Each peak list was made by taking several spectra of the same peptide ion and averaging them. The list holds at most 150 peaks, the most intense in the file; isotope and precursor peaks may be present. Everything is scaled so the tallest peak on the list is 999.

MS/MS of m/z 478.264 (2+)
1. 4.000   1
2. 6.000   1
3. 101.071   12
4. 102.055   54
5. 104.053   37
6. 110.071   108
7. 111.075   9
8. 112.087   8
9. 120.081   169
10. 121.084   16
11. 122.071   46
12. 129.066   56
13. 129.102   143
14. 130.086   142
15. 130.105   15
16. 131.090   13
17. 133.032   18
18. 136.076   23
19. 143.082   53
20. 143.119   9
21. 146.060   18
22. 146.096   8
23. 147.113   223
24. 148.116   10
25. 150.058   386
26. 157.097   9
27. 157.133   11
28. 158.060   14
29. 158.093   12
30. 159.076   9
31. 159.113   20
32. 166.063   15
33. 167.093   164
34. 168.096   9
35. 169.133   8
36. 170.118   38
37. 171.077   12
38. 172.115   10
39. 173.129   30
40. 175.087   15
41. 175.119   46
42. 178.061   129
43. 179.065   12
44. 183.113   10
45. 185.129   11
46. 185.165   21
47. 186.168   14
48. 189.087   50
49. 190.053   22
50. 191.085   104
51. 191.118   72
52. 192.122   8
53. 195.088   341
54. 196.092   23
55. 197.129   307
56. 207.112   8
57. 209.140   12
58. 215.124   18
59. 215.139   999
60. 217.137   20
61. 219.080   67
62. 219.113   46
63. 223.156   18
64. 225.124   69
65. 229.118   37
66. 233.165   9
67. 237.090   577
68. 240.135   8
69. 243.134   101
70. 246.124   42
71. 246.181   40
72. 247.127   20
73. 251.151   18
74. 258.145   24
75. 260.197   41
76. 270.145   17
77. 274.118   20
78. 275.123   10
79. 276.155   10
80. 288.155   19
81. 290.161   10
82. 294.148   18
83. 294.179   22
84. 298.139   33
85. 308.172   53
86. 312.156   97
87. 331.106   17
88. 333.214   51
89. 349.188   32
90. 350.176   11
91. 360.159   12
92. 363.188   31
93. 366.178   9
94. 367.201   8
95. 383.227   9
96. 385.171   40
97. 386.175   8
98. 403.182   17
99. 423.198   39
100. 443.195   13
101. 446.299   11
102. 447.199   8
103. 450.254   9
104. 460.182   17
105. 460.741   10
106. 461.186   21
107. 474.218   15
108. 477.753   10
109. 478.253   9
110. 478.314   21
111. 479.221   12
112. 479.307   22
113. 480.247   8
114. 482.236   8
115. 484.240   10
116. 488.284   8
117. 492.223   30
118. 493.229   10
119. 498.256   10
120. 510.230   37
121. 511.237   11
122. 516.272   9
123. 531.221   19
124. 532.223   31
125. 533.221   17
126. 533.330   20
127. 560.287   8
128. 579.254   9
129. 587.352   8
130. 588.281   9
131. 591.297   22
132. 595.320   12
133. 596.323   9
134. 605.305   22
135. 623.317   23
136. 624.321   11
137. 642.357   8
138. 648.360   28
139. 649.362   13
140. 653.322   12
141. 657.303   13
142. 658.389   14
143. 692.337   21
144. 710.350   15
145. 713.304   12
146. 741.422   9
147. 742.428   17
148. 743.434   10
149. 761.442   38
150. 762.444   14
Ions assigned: [(110.071, "H immonium"), (111.075, "H immonium isotope"), (129.102, "y1-H2O"), (130.086, "y1-NH3"), (130.105, "y1-H2O isotope"), (131.090, "y1-NH3 isotope"), (147.113, "y1"), (148.116, "y1 isotope"), (167.093, "a2"), (168.096, "a2 isotope"), (195.088, "b2"), (196.092, "b2 isotope"), (215.139, "y4-NH3++"), (223.156, "internal-HL-CO"), (229.118, "internal-LD"), (246.181, "y2"), (251.151, "internal-HL"), (270.145, "internal-SLS-H2O"), (288.155, "internal-SLS"), (290.161, "b3-H2O"), (308.172, "b3"), (333.214, "y3"), (366.178, "internal-HLD"), (403.182, "internal-DSLS"), (423.198, "b4"), (446.299, "y4"), (482.236, "a5"), (492.223, "b5-H2O"), (493.229, "b5-H2O isotope"), (510.230, "b5"), (511.237, "b5 isotope"), (533.330, "y5"), (595.320, "a6"), (596.323, "a6 isotope"), (605.305, "b6-H2O"), (623.317, "b6"), (624.321, "b6 isotope"), (648.360, "y6"), (649.362, "y6 isotope"), (692.337, "b7-H2O"), (710.350, "b7"), (761.442, "y7"), (762.444, "y7 isotope")]
Top hit: GHLDSLSVK [0.99]
Modifications: none; Chemical formula: C41H70N12O14; Backbone bonds with an ion: 7 of 8; Source protein: Phenylacetate-coenzyme A ligase (paaK, P76085); Species: Escherichia coli

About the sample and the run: The sample was sourced from Escherichia coli. The method of fragmentation was HCD.